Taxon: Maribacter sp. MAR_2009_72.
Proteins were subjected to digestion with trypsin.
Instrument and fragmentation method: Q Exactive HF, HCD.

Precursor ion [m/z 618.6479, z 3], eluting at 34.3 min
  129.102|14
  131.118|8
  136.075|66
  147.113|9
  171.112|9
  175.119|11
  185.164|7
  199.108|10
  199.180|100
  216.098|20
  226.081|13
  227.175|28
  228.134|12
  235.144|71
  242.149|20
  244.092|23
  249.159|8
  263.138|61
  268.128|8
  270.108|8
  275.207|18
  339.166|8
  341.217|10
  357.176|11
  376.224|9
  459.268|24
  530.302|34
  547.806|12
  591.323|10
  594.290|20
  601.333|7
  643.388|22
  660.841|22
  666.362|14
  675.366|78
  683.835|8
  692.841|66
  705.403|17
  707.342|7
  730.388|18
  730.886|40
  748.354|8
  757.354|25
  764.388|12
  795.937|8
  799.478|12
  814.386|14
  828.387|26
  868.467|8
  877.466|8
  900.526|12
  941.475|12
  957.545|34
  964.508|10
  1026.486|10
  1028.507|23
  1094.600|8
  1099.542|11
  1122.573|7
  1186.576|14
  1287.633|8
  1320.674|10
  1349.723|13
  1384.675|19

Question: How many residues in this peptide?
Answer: Number of residues: 17.

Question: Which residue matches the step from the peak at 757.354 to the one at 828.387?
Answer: Between the peaks lies a gap of 71.033, matching alanine (A), for which the residue mass is 71.037.

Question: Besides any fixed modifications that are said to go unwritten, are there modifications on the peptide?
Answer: Yes. The peptide carries the following: oxidation on M14.

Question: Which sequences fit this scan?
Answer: IINEPTSASLAYGM(ox)DKK, probability 99%

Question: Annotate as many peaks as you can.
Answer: 129.102 (y1-H2O) | 136.075 (imm Y) | 147.113 (y1) | 199.180 (a2) | 227.175 (b2) | 275.207 (y2) | 339.166 (INE-H2O internal) | 341.217 (b3) | 357.176 (INE internal) | 594.290 (y5) | 660.841 (y13-CH4SO++) | 683.835 (y13-H2O++) | 692.841 (y13++) | 748.354 (y14-H2O++) | 757.354 (y6) | 764.388 (y7-CH4SO) | 814.386 (y15++) | 828.387 (y7) | 941.475 (y8) | 964.508 (y9-CH4SO) | 1028.507 (y9) | 1099.542 (y10) | 1122.573 (y11-CH4SO) | 1186.576 (y11) | 1287.633 (y12) | 1320.674 (y13-CH4SO) | 1384.675 (y13)
Apparently also in the isolation window: VYIQPASHGTGVIAGGAVR, charge 3, m/z 618.34; its peaks: 175.119 (y1) | 263.138 (b2) | 376.224 (b3) | 459.268 (y5) | 530.302 (y6) | 601.333 (b5) | 643.388 (y7) | 799.478 (y9) | 900.526 (y10) | 957.545 (y11) | 1094.600 (y12) | 1349.723 (y15)